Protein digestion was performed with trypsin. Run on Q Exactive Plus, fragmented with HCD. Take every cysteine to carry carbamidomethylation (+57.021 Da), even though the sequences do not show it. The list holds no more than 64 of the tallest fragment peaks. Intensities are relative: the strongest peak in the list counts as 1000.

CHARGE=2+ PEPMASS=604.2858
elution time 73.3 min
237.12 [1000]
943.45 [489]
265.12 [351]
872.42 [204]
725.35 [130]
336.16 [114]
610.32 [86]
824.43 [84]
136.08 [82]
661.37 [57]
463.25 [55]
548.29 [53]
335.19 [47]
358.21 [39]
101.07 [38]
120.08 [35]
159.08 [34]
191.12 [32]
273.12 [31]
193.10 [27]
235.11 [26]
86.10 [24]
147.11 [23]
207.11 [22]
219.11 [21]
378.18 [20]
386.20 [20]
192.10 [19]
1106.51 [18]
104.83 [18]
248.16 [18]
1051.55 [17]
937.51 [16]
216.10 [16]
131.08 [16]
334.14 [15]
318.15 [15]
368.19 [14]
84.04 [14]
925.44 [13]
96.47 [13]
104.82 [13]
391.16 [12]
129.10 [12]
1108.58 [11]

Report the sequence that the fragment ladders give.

The precursor at m/z 604.2858, charge 2+, has a neutral mass of 1206.557 Da.

We read the y series from the C-terminus, starting from water plus a proton (19.018):
y1 147.11: +128.09 = K
y2 248.16: +101.05 = T
y3 335.19: +87.03 = S
y 463.25: +128.06 = a gap that may be Q, or A + G (this step gives no order)
y 610.32: +147.07 = F
y 725.35: +115.03 = D
y 872.42: +147.07 = F
y 943.45: +71.03 = A
y 1106.51: +163.06 = Y
Subtracting the last y ion from MH+: 101.05 = T

b ladder from the N-terminus, baseline proton = 1.007:
b2 265.12: +264.11 = a gap that may be T + Y (this step gives no order)
b3 336.16: +71.04 = A

From these steps alone: TYAFDF{128.06}STK.

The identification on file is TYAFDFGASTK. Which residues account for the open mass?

128.06: GA, 128.059 by calculation
Calculated mass 1206.556 Da; observed 1206.557 Da.

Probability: 0.99
Peak labels:
120.08: imm. F
129.10: y1-H2O
131.08: int AS-CO
136.08: imm. Y
147.11: y1
159.08: int AS
191.12: int AF-CO
207.11: int YA-CO
216.10: int GAS
219.11: int AF
235.11: int YA
237.12: a2
248.16: y2
265.12: b2
318.15: b3-H2O
334.14: int AFD
335.19: y3
336.16: b3
391.16: int DFGA
463.25: y5
610.32: y6
725.35: y7
872.42: y8
925.44: y9-H2O
943.45: y9
1106.51: y10